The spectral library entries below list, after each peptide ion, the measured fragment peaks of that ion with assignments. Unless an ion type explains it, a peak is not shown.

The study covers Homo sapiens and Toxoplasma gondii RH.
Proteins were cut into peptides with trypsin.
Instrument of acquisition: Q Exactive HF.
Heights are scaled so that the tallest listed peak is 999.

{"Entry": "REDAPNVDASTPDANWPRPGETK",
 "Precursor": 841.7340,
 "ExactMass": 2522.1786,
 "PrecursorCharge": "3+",
 "ions": [[391.694, 35, "b7++"], [398.168, 18, "internal-DAPN"], [401.177, 36, "b3"], [449.207, 55, "b8++"], [472.216, 84, "b4"], [531.277, 26, "y5"], [569.263, 40, "b5"], [578.300, 31, "y10++"], [683.314, 310, "b6"], [754.383, 36, "a7"], [782.378, 132, "b7"], [784.434, 281, "y7"], [897.407, 316, "b8"], [968.450, 149, "b9"], [970.514, 83, "y8"], [1037.469, 151, "b10-H2O"], [1055.468, 89, "b10"], [1138.518, 166, "b21++"], [1367.671, 999, "y12"]]}
Match probability: 99%

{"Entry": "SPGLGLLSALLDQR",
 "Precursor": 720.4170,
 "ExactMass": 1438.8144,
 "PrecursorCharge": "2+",
 "ions": [[185.093, 11, "b2"], [242.114, 55, "b3"], [303.178, 106, "y2"], [325.189, 11, "internal-PGLG"], [327.204, 46, "a4"], [355.198, 21, "b4"], [394.209, 12, "b5-H2O"], [412.220, 15, "b5"], [418.205, 10, "y3"], [497.310, 43, "a6"], [507.292, 36, "b6-H2O"], [525.305, 38, "b6"], [531.290, 27, "y4"], [620.376, 14, "b7-H2O"], [644.377, 38, "y5"], [676.899, 38, "y13++"], [715.414, 140, "y6"], [785.422, 24, "y7-NH3"], [802.447, 623, "y7"], [915.530, 602, "y8"], [1028.613, 222, "y9"], [1085.633, 999, "y10"], [1198.724, 126, "y11"], [1255.740, 340, "y12"]]}
Match probability: 99%

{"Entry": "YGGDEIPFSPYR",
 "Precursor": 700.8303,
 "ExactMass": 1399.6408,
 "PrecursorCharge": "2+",
 "ions": [[136.076, 19, "imm Y"], [359.120, 17, "internal-GGDE"], [393.141, 32, "b4"], [418.209, 24, "y3-NH3"], [435.237, 23, "y3"], [505.243, 15, "y4-NH3"], [669.337, 29, "y5"], [749.364, 47, "y6-NH3"], [766.390, 999, "y6"], [879.474, 124, "y7"], [1008.519, 92, "y8"], [1123.550, 22, "y9"], [1180.562, 77, "y10"], [1237.585, 153, "y11"]]}
Match probability: 99%